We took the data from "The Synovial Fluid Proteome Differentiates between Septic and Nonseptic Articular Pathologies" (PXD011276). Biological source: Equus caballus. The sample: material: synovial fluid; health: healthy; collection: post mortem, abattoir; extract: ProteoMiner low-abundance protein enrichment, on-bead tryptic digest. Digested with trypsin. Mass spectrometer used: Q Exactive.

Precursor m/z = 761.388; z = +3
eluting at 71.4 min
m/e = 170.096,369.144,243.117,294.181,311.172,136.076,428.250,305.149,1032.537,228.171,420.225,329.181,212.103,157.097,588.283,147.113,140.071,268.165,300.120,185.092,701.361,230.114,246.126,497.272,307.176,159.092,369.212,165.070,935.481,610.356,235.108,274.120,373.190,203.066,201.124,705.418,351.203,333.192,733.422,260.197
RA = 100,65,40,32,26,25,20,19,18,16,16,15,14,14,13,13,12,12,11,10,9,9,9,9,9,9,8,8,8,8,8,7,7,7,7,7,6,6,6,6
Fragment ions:
147.113  y_1 +K
333.192  y_2 +W
420.225  y_3 +S
733.422  y_6 +LTV
935.481  y_8 +SD
1032.537  y_9 +P
230.114  b_2 +(cam)-AT
329.181  b_3 +V
428.250  b_4 +V
588.283  b_5 +C(cam)
701.361  b_6 +L
212.103  b_2-H2O
311.172  b_3-H2O
300.120  int PSD
373.190  int VC(cam)L
159.092  immonium W
Putative peptide: (cam)-ATVVC(cam)LISDFSPSDLTVSWK, probability 0.75